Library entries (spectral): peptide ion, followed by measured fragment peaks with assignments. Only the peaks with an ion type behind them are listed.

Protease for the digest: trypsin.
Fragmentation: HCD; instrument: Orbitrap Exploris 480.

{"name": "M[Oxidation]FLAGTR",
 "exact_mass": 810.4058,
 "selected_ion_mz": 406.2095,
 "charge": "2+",
 "x": [112.087, 120.080, 129.066, 158.092, 175.118, 185.128, 230.113, 231.112, 259.140, 267.116, 276.166, 295.111, 316.163, 333.187, 344.195, 374.210, 387.197, 397.696, 404.224, 408.194, 500.281, 517.308, 664.376],
 "relInt": [4, 17, 2, 4, 23, 2, 2, 13, 5, 57, 3, 14, 13, 32, 12, 34, 9, 10, 100, 16, 3, 89, 30],
 "ion": ["Imm-R-NH3", "Imm-F", "int(AG)", "y(1)-NH3", "y(1)", "int(LA)", "int(AGT)", "b(2)-CH4SO", "y(2)-NH3", "a(2)", "y(2)", "b(2)", "y(3)-NH3", "y(3)", "b(3)-CH4SO", "precursor-CH4SO++", "y(4)-NH3", "precursor-NH3++", "y(4)", "b(3)", "y(5)-NH3", "y(5)", "y(6)"]}
Reliability: 99%

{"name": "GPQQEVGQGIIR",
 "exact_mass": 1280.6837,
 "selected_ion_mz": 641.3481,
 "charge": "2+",
 "x": [127.086, 155.081, 175.119, 226.118, 240.098, 255.145, 258.108, 265.130, 271.176, 283.140, 288.203, 354.177, 394.171, 401.286, 411.197, 458.308, 491.276, 523.215, 540.242, 555.306, 586.367, 604.324, 612.838, 626.362, 632.837, 639.309, 643.388, 725.433, 742.456, 853.488, 871.498, 981.547, 982.532, 999.557, 1109.607, 1110.589, 1127.615],
 "relInt": [47, 32, 20, 17, 11, 4, 4, 6, 3, 21, 10, 7, 8, 3, 13, 21, 3, 6, 5, 12, 9, 8, 10, 5, 3, 3, 100, 3, 79, 7, 80, 7, 17, 87, 3, 21, 34],
 "ion": ["a(2)", "b(2)", "y(1)", "int(PQ)", "int(QE-H2O)", "a(3)", "int(QE)", "b(3)-H2O", "y(2)-NH3", "b(3)", "y(2)", "int(PQQ)", "b(4)-NH3", "y(3)", "b(4)", "y(4)", "y(9)-H2O++", "b(5)-NH3", "b(5)", "y(10)-H2O++", "y(5)", "y(11)-NH3++", "y(11)++", "y(6)-NH3", "precursor-NH3++", "b(6)", "y(6)", "y(7)-NH3", "y(7)", "y(8)-H2O", "y(8)", "y(9)-H2O", "y(9)-NH3", "y(9)", "y(10)-H2O", "y(10)-NH3", "y(10)"]}
Reliability: 99%

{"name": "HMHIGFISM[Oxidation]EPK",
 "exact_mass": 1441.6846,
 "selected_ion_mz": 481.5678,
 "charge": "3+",
 "x": [110.071, 120.081, 129.102, 130.086, 147.113, 171.112, 177.102, 203.586, 205.097, 226.155, 233.164, 235.074, 244.165, 260.128, 261.160, 269.107, 288.639, 308.172, 355.197, 362.173, 364.117, 373.208, 388.154, 406.165, 418.715, 453.225, 455.240, 456.245, 460.237, 462.231, 519.249, 520.245, 543.276, 576.270, 607.275, 656.361, 695.344, 720.359, 723.339, 803.430, 836.422, 860.450, 867.428, 924.448],
 "relInt": [40, 88, 15, 4, 11, 4, 12, 12, 3, 12, 14, 7, 71, 9, 5, 31, 39, 3, 15, 16, 6, 5, 100, 61, 4, 11, 4, 5, 3, 4, 7, 7, 37, 25, 62, 21, 11, 26, 30, 8, 3, 22, 9, 18],
 "ion": ["Imm-H", "Imm-F", "y(1)-H2O", "y(1)-NH3", "y(1)", "int(IG)", "int(GF-CO)", "b(3)++", "int(GF)", "y(2)-H2O", "int(FI-CO)", "int(SM[Oxidation])", "y(2)", "b(4)++", "int(FI)", "b(2)", "b(5)++", "int(HIG)", "y(3)-H2O", "b(6)++", "int(SM[Oxidation]E)", "y(3)", "b(3)-H2O", "b(3)", "b(7)++", "b(8)-H2O++", "int(HIGF)", "y(4)-CH4SO", "precursor-CH4SO+++", "b(8)++", "b(4)", "y(4)", "y(5)-CH4SO", "b(5)", "y(5)", "y(6)-CH4SO", "a(6)", "y(6)", "b(6)", "y(7)-CH4SO", "b(7)", "y(8)-CH4SO", "y(7)", "y(8)"]}
Reliability: 99%

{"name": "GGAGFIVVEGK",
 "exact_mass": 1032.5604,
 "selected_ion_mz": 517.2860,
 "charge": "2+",
 "x": [115.050, 120.081, 129.065, 129.102, 130.086, 147.112, 177.102, 185.165, 186.087, 199.144, 204.134, 205.096, 213.160, 215.114, 233.165, 243.109, 261.160, 276.134, 315.166, 318.181, 333.176, 360.227, 362.181, 390.176, 417.248, 432.245, 531.312, 644.397, 791.464, 848.488],
 "relInt": [24, 100, 17, 55, 11, 27, 24, 15, 38, 10, 85, 13, 19, 17, 19, 38, 11, 14, 47, 22, 55, 11, 45, 22, 15, 70, 94, 95, 26, 57],
 "ion": ["b(2)", "Imm-F", "int(GA)", "y(1)-H2O", "y(1)-NH3", "y(1)", "int(GF-CO)", "int(IV-CO)", "b(3)", "int(VV)", "y(2)", "int(GF)", "int(IV)", "a(4)", "int(FI-CO)", "b(4)", "int(FI)", "int(AGF)", "y(3)-H2O", "int(GFI)", "y(3)", "int(FIV)", "a(5)", "b(5)", "int(GFIV)", "y(4)", "y(5)", "y(6)", "y(7)", "y(8)"]}
Reliability: 99%

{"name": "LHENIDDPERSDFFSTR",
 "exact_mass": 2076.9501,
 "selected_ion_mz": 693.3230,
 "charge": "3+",
 "x": [110.071, 120.081, 175.119, 223.155, 227.102, 228.135, 239.114, 244.093, 251.150, 267.108, 346.173, 380.193, 494.234, 508.249, 585.260, 612.787, 621.298, 655.629, 657.339, 678.812, 687.653, 722.348, 736.326, 792.864, 793.370, 837.373, 841.380, 849.889, 850.390, 859.392, 905.405, 905.903, 914.409, 982.938, 1224.563],
 "relInt": [30, 5, 13, 11, 2, 2, 2, 2, 36, 5, 3, 10, 3, 6, 2, 5, 100, 26, 13, 13, 3, 3, 4, 2, 4, 6, 4, 19, 22, 4, 5, 9, 50, 3, 2],
 "ion": ["Imm-H", "Imm-F", "y(1)", "a(2)", "int(PE)", "int(NI)", "int(HE-CO)", "int(EN)", "b(2)", "int(HE)", "y(3)-NH3", "b(3)", "b(4)", "y(8)++", "int(PERSD)", "y(10)-NH3++", "y(10)++", "y(16)+++", "y(5)", "y(11)++", "precursor-NH3+++", "b(6)", "y(12)++", "y(13)++", "y(13)++ iso1", "b(7)", "y(7)-H2O", "y(14)++", "y(14)++ iso1", "y(7)", "y(15)-H2O++", "y(15)-NH3++", "y(15)++", "y(16)++", "y(10)-NH3"]}
Reliability: 90%
Close rivals: IHENIDDPERSDFFSTR - 10%

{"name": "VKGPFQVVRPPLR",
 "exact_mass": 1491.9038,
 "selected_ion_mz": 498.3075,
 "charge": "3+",
 "x": [127.087, 155.081, 175.119, 211.144, 228.171, 302.149, 403.580, 430.208, 465.285, 482.309, 482.803, 556.338, 604.866, 621.386, 624.863, 633.377, 688.913, 697.425, 720.453, 819.518, 947.579, 1091.631],
 "relInt": [2, 2, 11, 1, 3, 1, 2, 1, 11, 7, 2, 3, 14, 2, 3, 100, 1, 11, 3, 3, 1, 3],
 "ion": ["int(GP-CO)", "int(GP)", "y(1)", "b(2)-NH3", "b(2)", "int(GPF)", "y(10)+++", "int(GPFQ)", "y(4)-NH3", "y(4)", "y(8)++", "y(9)++", "y(10)++", "y(5)-NH3", "y(11)-NH3++", "y(11)++", "y(12)-NH3++", "y(12)++", "y(6)-NH3", "y(7)-NH3", "y(8)-NH3", "b(10)-NH3"]}
Reliability: 99%